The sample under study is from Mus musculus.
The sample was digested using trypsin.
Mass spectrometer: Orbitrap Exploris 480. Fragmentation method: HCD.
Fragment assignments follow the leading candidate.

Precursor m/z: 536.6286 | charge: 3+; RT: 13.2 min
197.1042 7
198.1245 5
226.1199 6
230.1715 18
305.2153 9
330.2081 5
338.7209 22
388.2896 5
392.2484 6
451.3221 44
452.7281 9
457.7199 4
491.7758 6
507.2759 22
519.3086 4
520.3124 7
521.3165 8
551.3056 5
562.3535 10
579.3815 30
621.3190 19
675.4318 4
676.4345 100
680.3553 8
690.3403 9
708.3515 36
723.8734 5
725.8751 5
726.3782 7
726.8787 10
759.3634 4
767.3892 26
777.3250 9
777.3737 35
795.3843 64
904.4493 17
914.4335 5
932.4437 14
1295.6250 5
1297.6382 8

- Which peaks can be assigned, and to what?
  451.3221 (y1 +K[+304.2071]), 579.3815 (y2 +Q), 676.4345 (y3 +P), 338.7209 (y3 2+), 551.3056 (y7 2+), 392.2484 (b1 +[+304.2071]-S), 507.2759 (b2 +D), 621.3190 (b3 +N), 708.3515 (b4 +S), 795.3843 (b5 +S), 932.4437 (b6 +H), 562.3535 (y2-NH3), 330.2081 (y3-NH3 2+), 690.3403 (b4-H2O), 777.3737 (b5-H2O), 914.4335 (b6-H2O), 457.7199 (b6-H2O 2+), 680.3553 (a4), 767.3892 (a5), 904.4493 (a6), 198.1245 (int. PQ-CO), 226.1199 (int. PQ), 305.2153 (whole tag)

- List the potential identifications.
  [+304.2071]-SDNSSHPQK[+304.2071]
Posterior probability: 99%